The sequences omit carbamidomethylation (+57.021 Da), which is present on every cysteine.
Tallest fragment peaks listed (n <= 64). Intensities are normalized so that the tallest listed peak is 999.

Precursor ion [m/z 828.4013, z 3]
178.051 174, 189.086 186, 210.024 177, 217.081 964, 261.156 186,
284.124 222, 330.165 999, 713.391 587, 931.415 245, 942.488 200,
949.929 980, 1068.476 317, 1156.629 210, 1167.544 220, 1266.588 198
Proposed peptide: SELLAAPGEWYVVHSYAGYENK
Conf.: strong
Mods: none
Precursor error: +0.6 ppm
Explained intensity: 74%
Bonds covered: 7 of 21
Observed mass: 2482.182 Da
Residues the ladder does not order: S1-E2, L4-A6, P7-V12, S15-E20, N21-K22
Ion assignments: {"b3": 330.165, "y16++": 949.929, "b2": 217.081, "y9": 1068.476, "y8": 931.415, "int. PGE": 284.124, "y10": 1167.544, "a2": 189.086, "y2": 261.156}

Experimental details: The biological source of the sample is Amycolatopsis mediterranei S699. Digestion enzyme: trypsin. Run on Q Exactive.